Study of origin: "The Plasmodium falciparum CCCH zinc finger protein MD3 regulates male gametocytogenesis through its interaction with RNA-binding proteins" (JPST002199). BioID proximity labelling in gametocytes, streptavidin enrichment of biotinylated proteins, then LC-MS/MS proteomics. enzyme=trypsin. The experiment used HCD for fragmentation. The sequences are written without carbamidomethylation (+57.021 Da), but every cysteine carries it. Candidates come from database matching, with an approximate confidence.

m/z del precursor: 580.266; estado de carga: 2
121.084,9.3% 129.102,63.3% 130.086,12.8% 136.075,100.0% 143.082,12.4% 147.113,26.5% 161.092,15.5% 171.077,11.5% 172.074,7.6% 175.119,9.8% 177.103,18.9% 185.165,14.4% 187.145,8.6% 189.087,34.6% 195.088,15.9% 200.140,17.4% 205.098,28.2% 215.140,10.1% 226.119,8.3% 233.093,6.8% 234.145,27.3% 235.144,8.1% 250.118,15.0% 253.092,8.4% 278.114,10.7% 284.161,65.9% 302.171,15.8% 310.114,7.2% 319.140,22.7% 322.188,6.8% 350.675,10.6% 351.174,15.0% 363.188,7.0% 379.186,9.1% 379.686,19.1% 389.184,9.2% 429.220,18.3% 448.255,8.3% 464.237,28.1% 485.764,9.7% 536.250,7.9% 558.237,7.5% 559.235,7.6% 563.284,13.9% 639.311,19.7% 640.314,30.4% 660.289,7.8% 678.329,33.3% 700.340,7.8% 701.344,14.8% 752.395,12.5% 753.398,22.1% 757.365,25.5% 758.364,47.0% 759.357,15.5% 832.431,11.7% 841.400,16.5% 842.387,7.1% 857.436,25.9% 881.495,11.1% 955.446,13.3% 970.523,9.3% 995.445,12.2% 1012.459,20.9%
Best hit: FGNYVDTESK (confidence 99%)
Mods: none | Elemental formula: C51H74N12O19 | Monoisotopic mass: 1158.5193 Da | Bonds covered: 8 of 9 | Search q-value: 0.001 | Neutral mass: 1158.517 Da
Labelled peaks: 147.113 [y1]; 234.145 [y2]; 363.188 [y3]; 464.237 [y4]; 678.329 [y6]; 841.400 [y7]; 955.446 [y8]; 1012.459 [y9]; 205.098 [b2]; 319.140 [b3]; 129.102 [y1-H2O]; 130.086 [y1-NH3]; 995.445 [y9-NH3]; 177.103 [a2]; 136.075 [Imm-Y]